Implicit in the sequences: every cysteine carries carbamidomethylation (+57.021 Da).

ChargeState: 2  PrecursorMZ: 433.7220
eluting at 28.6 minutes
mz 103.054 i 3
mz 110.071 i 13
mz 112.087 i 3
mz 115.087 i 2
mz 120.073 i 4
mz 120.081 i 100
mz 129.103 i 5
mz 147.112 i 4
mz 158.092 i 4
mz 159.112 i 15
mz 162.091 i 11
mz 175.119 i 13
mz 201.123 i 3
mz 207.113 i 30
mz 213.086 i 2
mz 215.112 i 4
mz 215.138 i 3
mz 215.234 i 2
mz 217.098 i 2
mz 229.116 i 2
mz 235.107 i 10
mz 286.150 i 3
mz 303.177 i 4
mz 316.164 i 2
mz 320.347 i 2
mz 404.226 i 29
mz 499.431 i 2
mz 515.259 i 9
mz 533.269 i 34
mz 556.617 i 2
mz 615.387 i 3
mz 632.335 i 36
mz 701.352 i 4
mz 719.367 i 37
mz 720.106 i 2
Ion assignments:
ion	m/z
immonium R-NH3	112.087
immonium F	120.081
y1-NH3+	158.092
y1+	175.119
internal VE-CO	201.123
a2+	207.113
y2-NH3+	215.112
b2-H2O+	217.098
internal VE	229.116
b2+	235.107
y3-NH3+	286.150
y3+	303.177
b3-H2O+	316.164
y4+	404.226
y5-H2O+	515.259
y5+	533.269
y6+	632.335
y7-H2O+	701.352
y7+	719.367
Interpretation: FSVETAGR (almost certain, 99%)
Mods: none
Explained intensity: 81%
Bond coverage: 6 of 7
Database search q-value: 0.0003
Residues the ladder does not order: A6-G7

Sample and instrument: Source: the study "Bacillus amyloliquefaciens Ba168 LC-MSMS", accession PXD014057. Origin (species): Bacillus amyloliquefaciens. Conditions of this sample: strain: Ba168 (CGMCC 6462); material: culture supernatant proteins; medium: inorganic nitrogen medium (glucose, ammonium sulfate); time: 72 h; extract: ammonium sulfate precipitate, tryptic digest. Digestion was done with trypsin. The peptides were measured on Q Exactive.